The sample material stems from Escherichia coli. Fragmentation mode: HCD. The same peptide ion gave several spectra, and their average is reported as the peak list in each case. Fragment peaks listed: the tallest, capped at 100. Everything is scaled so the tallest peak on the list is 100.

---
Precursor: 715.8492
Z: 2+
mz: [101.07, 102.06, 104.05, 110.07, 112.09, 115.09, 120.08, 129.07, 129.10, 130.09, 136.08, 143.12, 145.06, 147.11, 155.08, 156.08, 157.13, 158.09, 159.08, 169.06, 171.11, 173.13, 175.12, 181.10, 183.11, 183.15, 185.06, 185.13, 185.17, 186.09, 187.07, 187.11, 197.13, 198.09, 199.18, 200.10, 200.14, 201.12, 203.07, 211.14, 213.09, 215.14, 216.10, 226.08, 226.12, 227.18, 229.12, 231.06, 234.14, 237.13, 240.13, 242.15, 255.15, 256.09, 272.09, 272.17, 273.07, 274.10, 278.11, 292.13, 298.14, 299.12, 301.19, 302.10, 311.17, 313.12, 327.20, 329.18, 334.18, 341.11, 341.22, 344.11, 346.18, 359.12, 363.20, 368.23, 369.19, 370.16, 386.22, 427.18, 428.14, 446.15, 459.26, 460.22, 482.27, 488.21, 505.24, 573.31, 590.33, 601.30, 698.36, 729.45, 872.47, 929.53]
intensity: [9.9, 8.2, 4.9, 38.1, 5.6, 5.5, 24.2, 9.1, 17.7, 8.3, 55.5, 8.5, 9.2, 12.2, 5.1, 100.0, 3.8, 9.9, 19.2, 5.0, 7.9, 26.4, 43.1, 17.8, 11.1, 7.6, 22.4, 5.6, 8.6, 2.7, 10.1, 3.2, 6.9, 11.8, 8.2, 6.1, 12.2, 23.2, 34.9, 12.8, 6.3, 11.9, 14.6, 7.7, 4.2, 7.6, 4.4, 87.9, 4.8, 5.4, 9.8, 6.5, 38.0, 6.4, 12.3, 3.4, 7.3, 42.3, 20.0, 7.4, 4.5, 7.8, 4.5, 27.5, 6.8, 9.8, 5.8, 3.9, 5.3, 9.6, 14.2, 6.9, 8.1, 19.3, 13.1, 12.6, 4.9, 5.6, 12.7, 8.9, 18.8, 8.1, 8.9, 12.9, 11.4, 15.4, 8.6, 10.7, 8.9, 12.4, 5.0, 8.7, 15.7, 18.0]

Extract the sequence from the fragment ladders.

Charge 2+ and m/z 715.8492 put the neutral mass of the precursor at 1429.684 Da.

y series from the C-terminal end, starting value H2O + H+ (19.018):
y1 156.08: +137.06 = H
y2 255.15: +99.07 = V
y3 368.23: +113.08 = L/I
y4 482.27: +114.04 = N
y? 872.47: +390.20 = a gap, left open
From the final y ion to the whole peptide (MH+): 558.22 = a gap, left open

b series, read from the N-terminus, starting from a proton (1.007):
b2 231.06: +230.05 = maybe D + D
b3 302.10: +71.04 = A
b4 359.12: +57.02 = G
b5 446.15: +87.03 = S

Across the two ladders, b 446.15 to the complement of y 872.47: 113.08 = L/I

Putting the steps together: (230.05 Da)AGSL(390.20 Da)NLVH. This is not a full sequence. Each L may be isoleucine.

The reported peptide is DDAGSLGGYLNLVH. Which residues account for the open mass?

The gap of 230.05 is DD, calculated 230.054.
The gap of 390.20 is GGYL, calculated 390.190.
The whole peptide comes to 1429.684 Da, against 1429.684 measured.

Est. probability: 99%
Peak identities: y1 (156.08), y2 (255.15), y3 (368.23), y4 (482.27), y8 (872.47), b2 (231.06), b3 (302.10), b4 (359.12), b5 (446.15), y2-H2O (237.13), b4-H2O (341.11), b5-H2O (428.14), a2 (203.07), a3 (274.10), int(AGS-H2O) (198.09), int(AGS) (216.10), int(GGY) (278.11), int(NLV) (327.20), int(AGSL) (329.18), int(GYL) (334.18), int(LNL) (341.22), immonium H (110.07), immonium Y (136.08)